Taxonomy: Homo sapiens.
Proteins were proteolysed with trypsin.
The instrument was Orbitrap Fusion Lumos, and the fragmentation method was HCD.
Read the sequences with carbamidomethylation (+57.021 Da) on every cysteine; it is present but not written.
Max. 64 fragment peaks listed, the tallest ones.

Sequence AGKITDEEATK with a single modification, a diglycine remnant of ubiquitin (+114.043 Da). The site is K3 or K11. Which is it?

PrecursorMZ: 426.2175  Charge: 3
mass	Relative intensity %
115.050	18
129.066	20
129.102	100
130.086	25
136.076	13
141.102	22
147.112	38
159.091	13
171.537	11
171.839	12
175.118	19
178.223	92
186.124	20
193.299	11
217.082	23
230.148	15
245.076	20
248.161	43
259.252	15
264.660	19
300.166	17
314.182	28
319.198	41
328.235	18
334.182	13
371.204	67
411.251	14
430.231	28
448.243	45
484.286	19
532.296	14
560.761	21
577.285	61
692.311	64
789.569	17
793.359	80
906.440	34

It is on K3, making the peptide AGK(+114.04)ITDEEATK. Agreement with b3 at 371.204, y6 at 692.311 and y7 at 793.359 is found for K3 but not for K11.

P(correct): 99%
Matched peaks:
mz,ion
147.112,y1
248.161,y2
319.198,y3
448.243,y4
577.285,y5
692.311,y6
793.359,y7
906.440,y8
129.066,b2
371.204,b3
484.286,b4
129.102,y1-H2O
130.086,y1-NH3
230.148,y2-H2O
430.231,y4-H2O
217.082,int TD
245.076,int DE
300.166,int GK(+114.04)